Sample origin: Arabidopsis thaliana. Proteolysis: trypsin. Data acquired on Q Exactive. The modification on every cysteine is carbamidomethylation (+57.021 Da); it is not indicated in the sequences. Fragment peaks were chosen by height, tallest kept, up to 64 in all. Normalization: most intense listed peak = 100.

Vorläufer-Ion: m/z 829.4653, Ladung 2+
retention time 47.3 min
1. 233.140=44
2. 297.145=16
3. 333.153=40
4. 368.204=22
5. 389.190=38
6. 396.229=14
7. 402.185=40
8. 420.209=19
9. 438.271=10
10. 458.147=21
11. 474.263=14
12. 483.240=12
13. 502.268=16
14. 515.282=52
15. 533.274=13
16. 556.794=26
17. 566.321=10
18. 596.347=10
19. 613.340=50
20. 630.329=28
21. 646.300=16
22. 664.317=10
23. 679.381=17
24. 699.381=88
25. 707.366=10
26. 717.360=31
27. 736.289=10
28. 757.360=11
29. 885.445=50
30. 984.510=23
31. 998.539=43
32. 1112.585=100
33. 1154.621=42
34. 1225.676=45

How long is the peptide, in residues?
16 residues in total.

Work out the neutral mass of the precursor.
Result 1656.916 Da; calc: (m/z − 1.00728) × 2.

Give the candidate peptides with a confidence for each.
M[+15.9949]LGALQSPAINLVTTL - very high, 99%

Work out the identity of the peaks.
389.19,b4
438.27,b5-64
502.27,b5
630.33,b6
717.36,b7
885.45,b9
998.54,b10
1112.59,b11
1225.68,b12

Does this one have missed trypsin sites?
Missed cleavages: none.